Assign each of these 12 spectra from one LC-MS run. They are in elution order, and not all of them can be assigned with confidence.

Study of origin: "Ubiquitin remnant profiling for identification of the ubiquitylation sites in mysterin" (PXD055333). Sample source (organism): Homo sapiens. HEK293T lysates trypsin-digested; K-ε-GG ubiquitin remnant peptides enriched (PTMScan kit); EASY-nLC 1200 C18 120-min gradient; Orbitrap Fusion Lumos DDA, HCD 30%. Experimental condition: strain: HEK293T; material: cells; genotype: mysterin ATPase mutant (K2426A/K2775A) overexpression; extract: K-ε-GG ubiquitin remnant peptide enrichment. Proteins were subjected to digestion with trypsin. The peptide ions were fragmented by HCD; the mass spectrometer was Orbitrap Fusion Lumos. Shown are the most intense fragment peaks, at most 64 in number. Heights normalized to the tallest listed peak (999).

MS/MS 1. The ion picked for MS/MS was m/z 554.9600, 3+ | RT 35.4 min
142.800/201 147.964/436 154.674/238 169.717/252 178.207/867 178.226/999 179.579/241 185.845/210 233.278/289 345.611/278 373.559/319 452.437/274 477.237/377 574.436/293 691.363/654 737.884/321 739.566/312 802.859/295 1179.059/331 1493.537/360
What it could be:
1. STGK[GG]ENKITITNDK (30%)
2. STGKENK[GG]ITITNDK (30%)
Localization is not certain.
Observed mass: 1661.858 Da
What each peak is, assuming the first: 477.237 [y4]; 691.363 [y6 +TI]; 737.884 [y12^2]

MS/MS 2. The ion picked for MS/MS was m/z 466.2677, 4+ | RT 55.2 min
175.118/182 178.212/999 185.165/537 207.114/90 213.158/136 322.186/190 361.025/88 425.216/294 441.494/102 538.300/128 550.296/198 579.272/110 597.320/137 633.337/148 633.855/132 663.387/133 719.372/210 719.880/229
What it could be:
1. LVLVGDGGTGKTTFVK[GG]R (75%)
2. LVLVGDGGTGK[GG]TTFVKR (10%)
Localization is not certain.
From protein: GTP-binding nuclear protein Ran (RAN, P62826)
Observed mass: 1861.042 Da
What each peak is, assuming the first: 175.118 [y1 +R]; 663.387 [y4 +FVK[GG]]; 719.372 [y13^2]; 213.158 [b2 +LV]; 185.165 [a2]; 719.880 [y13^2 iso1]

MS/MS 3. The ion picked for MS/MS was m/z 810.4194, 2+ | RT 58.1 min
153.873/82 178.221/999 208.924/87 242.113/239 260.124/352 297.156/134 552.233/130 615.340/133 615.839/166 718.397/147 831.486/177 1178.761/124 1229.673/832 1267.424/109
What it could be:
1. SATMPSDVLEVTK[GG]K (80%)
2. SATMPSDVLEVTKK[GG] (10%)
Localization is not certain.
From protein: Eukaryotic initiation factor 4A-I (EIF4A1, P60842)
Observed mass: 1618.824 Da
What each peak is, assuming the first: 831.486 [y6]; 1229.673 [y10]; 615.340 [y10^2]; 260.124 [b3 +SAT]; 242.113 [b3-18]; 615.839 [y10^2 iso1]

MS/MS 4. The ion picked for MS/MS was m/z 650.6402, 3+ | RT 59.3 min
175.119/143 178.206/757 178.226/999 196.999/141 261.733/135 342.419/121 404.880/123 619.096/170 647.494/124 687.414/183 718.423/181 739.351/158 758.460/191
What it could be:
1. SQM[Oxidation]K[GG]EDPDMASAVAAIR (30%)
2. SQMK[GG]EDPDM[Oxidation]ASAVAAIR (30%)
Localization is not certain.
Observed mass: 1948.899 Da
What each peak is, assuming the first: 175.119 [y1 +R]; 687.414 [y7]; 758.460 [y8 +A]

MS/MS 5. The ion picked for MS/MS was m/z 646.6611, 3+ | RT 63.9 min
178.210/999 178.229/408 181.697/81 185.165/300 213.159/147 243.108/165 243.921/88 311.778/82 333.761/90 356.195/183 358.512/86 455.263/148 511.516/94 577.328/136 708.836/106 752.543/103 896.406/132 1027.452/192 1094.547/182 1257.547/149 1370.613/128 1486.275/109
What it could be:
1. VINQILTEMDGM[Oxidation]STK[GG]K (85%)
Formula: C80H140N22O29S2
Explained intensity: 37%
From protein: Transitional endoplasmic reticulum ATPase (VCP, P55072)
Observed mass: 1936.961 Da
What each peak is: 577.328 [y4]; 896.406 [y7 +DGM[Oxidation]]; 1027.452 [y8 +M]; 1257.547 [y10 +TE]; 1370.613 [y11 +L]; 213.159 [b2 +VI]; 455.263 [b4 +NQ]; 185.165 [a2]; 356.195 [internal INQ]

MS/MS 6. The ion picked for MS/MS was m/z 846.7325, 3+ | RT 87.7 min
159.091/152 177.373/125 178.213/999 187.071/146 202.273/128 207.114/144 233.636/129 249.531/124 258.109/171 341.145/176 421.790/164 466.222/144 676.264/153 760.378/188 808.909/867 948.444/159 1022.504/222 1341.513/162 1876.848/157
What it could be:
1. GEATVSFDDPPSAK[GG]AAIDWFDGK (85%)
Formula: C113H164N28O39
Explained intensity: 46%
Observed mass: 2537.176 Da
What each peak is: 466.222 [y4]; 1022.504 [y9]; 760.378 [y13^2]; 808.909 [y14^2 +P]; 187.071 [b2 +GE]; 258.109 [b3 +A]; 341.145 [b4-18]; 159.091 [immonium W]

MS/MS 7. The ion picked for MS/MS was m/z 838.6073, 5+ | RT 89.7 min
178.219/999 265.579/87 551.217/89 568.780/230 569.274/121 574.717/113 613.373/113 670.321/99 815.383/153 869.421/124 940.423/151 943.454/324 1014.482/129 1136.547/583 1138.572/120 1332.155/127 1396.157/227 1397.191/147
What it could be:
1. SK[GG]GHGFITPADGGPDIFLHISDVEGEYVPVEGDEVTYK (60%)
Observed mass: 4188.000 Da
What each peak is: 940.423 [y8]; 1136.547 [y10 +PV]; 568.780 [y10^2]; 670.321 [b13^2]; 1396.157 [b26^2]

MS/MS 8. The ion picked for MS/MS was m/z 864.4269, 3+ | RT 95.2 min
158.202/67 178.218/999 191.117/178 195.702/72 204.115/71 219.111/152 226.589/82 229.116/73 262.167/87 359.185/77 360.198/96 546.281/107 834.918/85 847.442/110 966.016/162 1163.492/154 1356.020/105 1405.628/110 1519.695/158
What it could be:
1. FATGDIIQIINK[GG]DDSNWWQGR (90%)
Formula: C115H171N33O36
Explained intensity: 32%
From protein: 55 kDa erythrocyte membrane protein (MPP1, Q00013)
Observed mass: 2590.259 Da
What each peak is: 360.198 [y3 +QGR]; 546.281 [y4 +W]; 1163.492 [y9]; 1405.628 [y10 +K[GG]]; 1519.695 [y11 +N]; 219.111 [b2 +FA]; 191.117 [a2]

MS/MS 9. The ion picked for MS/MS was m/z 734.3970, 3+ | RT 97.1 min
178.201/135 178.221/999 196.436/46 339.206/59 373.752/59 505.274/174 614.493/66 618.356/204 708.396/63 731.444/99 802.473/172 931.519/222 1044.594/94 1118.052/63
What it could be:
1. SGGTEGLLAEK[GG]LEALITQTR (90%)
Formula: C93H161N27O34
Explained intensity: 42%
From protein: Signal recognition particle subunit SRP68 (SRP68, Q9UHB9)
Observed mass: 2200.169 Da
What each peak is: 505.274 [y4]; 618.356 [y5 +I]; 731.444 [y6 +L]; 802.473 [y7 +A]; 931.519 [y8 +E]; 1044.594 [y9 +L]; 708.396 [y11^2 +EK[GG]]

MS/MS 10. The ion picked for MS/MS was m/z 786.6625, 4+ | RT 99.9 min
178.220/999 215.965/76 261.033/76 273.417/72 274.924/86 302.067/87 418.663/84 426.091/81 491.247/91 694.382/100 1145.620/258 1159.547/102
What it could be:
1. ELASQPDVDGFLVGGASLK[GG]PEFVDIINAK (60%)
Observed mass: 3142.621 Da
What each peak is: 1145.620 [y10]; 694.382 [y11^2 +K[GG]]; 1159.547 [b11]

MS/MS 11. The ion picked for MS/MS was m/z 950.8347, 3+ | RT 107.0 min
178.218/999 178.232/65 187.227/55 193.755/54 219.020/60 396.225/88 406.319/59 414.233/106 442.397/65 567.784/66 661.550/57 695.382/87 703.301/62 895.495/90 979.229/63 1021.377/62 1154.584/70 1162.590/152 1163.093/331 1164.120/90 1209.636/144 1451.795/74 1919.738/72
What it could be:
1. QATLIPDEVFDAVK[GG]SNIVTSINFSK (90%)
Formula: C127H204N32O42
Explained intensity: 36%
From protein: Leucine-rich repeat-containing protein 40 (LRRC40, Q9H9A6)
Observed mass: 2849.482 Da
What each peak is: 695.382 [y6]; 895.495 [y8 +VT]; 1209.636 [y11 +SNI]; 1451.795 [y12 +K[GG]]; 1162.590 [y20^2]; 414.233 [b4]; 396.225 [b4-18]; 1163.093 [y20^2 iso1]

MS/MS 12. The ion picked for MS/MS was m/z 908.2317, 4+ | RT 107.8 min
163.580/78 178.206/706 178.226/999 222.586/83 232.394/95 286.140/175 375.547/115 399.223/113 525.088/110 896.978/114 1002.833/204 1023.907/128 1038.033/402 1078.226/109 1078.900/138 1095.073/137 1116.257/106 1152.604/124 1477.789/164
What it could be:
1. DAVLLLFANK[GG]QDLPNAMAISEMTDKLGLQSLR (60%)
Observed mass: 3628.898 Da
What each peak is: 1477.789 [y13]; 896.978 [y16^2 +MAI]; 1038.033 [y19^2 +PNA]; 286.140 [b3 +DAV]; 399.223 [b4 +L]; 1152.604 [b31^3]